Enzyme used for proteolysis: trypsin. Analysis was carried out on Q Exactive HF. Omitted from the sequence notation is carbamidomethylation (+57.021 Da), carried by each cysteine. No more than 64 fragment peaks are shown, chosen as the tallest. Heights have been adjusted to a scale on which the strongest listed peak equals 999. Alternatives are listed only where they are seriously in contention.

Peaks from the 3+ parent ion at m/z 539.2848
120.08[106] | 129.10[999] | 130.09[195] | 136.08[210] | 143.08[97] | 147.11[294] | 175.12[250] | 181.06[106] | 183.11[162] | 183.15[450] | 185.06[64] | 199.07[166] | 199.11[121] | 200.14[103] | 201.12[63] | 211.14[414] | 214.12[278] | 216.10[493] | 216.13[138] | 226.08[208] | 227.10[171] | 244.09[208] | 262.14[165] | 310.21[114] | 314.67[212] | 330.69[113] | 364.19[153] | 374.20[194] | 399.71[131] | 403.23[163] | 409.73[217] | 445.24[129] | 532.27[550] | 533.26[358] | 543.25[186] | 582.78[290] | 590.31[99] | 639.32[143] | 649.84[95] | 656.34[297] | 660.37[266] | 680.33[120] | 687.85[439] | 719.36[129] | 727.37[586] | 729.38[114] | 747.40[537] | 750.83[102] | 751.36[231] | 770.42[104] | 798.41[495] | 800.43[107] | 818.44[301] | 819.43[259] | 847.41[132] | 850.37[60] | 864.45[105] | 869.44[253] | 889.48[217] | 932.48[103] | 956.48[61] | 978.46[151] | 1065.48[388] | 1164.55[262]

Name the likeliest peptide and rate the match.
{"AARDELAAASKEVER": "99%"}

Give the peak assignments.
175.12 (y(1) +R), 403.23 (y(3) +VE), 532.27 (y(4) +E), 660.37 (y(5) +K), 330.69 (y(5)++), 747.40 (y(6) +S), 374.20 (y(6)++), 818.44 (y(7) +A), 409.73 (y(7)++), 889.48 (y(8) +A), 445.24 (y(8)++), 143.08 (b(2) +AA), 543.25 (b(5) +RDE), 656.34 (b(6) +L), 727.37 (b(7) +A), 364.19 (b(7)++), 798.41 (b(8) +A), 399.71 (b(8)++), 869.44 (b(9) +A), 956.48 (b(10) +S), 729.38 (y(6)-H2O), 800.43 (y(7)-H2O), 770.42 (a(8)), 214.12 (AAA internal)

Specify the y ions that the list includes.
y1, y3, y4, y5, y6, y7 and y8.